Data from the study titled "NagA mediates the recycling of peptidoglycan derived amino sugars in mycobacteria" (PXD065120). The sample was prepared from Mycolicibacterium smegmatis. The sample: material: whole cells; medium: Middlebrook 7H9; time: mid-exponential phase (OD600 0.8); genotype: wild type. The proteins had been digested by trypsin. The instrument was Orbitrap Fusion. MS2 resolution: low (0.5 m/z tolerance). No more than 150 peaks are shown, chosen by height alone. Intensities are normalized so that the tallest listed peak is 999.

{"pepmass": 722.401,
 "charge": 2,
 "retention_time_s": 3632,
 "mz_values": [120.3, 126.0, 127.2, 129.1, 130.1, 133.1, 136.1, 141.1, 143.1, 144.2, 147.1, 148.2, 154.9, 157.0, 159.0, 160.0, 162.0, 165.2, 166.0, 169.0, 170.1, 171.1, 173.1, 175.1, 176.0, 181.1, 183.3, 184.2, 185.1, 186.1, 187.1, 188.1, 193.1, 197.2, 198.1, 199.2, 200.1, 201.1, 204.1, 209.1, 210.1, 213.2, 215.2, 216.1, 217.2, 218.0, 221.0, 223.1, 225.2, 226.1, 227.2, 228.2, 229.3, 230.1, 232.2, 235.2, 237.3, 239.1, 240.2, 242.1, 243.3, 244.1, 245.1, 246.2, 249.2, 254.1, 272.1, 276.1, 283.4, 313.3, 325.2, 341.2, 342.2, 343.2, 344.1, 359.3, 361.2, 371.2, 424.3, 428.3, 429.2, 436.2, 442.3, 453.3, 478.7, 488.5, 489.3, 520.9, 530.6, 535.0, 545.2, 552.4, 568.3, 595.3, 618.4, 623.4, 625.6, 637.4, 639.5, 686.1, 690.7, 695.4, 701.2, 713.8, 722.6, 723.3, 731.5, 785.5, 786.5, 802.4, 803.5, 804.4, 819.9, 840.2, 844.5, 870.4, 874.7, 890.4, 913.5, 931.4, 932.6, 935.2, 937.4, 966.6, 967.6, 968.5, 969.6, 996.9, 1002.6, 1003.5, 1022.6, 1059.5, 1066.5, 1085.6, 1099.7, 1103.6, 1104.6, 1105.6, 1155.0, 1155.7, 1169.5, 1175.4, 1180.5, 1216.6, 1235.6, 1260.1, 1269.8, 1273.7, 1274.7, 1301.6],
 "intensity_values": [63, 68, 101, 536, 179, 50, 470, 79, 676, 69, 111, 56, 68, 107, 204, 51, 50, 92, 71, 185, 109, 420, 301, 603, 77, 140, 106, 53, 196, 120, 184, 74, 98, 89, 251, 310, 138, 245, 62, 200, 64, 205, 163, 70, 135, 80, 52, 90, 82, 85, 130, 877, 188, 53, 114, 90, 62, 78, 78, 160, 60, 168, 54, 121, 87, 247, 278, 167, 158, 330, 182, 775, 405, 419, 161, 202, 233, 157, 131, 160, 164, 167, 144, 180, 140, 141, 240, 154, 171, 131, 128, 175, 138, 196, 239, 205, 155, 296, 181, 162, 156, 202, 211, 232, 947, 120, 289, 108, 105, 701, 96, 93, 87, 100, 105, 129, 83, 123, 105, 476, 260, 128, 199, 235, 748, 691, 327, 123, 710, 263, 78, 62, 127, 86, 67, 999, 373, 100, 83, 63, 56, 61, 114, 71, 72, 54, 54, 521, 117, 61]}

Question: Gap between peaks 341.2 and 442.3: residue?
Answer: Gap of 101.1 observed, consistent with residue mass 101.0 for threonine (T).

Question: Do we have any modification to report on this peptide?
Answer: No.

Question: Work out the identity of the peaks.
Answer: 143.1 -> a2 | 157.0 -> y1-H2O | 159.0 -> immonium W | 171.1 -> b2 | 175.1 -> y1 | 228.2 -> b3 | 313.3 -> a4 | 341.2 -> b4 | 343.2 -> y2-H2O | 361.2 -> y2 | 424.3 -> b5-H2O | 442.3 -> b5 | 489.3 -> y3 | 618.4 -> y4 | 695.4 -> b8-H2O | 731.5 -> y5 | 802.4 -> y6 | 803.5 -> y6+i | 931.4 -> y7 | 932.6 -> y7+i | 937.4 -> b10-H2O | 1002.6 -> y8 | 1003.5 -> y8+i | 1066.5 -> b11-NH3 | 1103.6 -> y9 | 1104.6 -> y9+i | 1216.6 -> y10 | 1269.8 -> b12 | 1273.7 -> y11 | 1274.7 -> y11+i

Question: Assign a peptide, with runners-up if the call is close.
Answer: AVGLTAEALEKWR (very high)

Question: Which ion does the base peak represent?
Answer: Peak m/z 1103.6 -> y9: the last 9 residues (TAEALEKWR), charge 1+.

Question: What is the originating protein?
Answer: Integral membrane protein (MSMEI_6600, I7GG50), residues 164 to 176.